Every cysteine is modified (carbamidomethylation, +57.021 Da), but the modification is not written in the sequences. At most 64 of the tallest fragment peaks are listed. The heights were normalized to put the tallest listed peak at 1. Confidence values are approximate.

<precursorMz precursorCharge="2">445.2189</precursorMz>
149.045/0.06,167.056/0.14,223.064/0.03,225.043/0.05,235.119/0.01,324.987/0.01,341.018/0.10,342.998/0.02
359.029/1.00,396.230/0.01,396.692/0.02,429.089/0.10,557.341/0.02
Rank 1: PHS[+79.9663]VTLR
Reliability: 80%
Lower-ranked matches: PHSVT[+79.9663]LR (10%)
Localization is not certain.
Protein match: PDZ and LIM domain protein 4 (PDLIM4, P50479)
Position in protein: 2-8
Organism: Homo sapiens
Observed mass: 888.423 Da
Peak labels for the first candidate: 396.692: y6 2+, 235.119: b2, 557.341: y5-H3PO4, 396.230: precursor-H3PO4 2+

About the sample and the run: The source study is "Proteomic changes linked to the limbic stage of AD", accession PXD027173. The biological source of the sample is Homo sapiens. Sample conditions: material: brain tissue, entorhinal cortex; clinical group: Alzheimer's disease (Braak stage III-IV); extract: Fe(III)-IMAC phosphopeptide enrichment. The protease used was trypsin. Instrument: Q Exactive HF, HCD.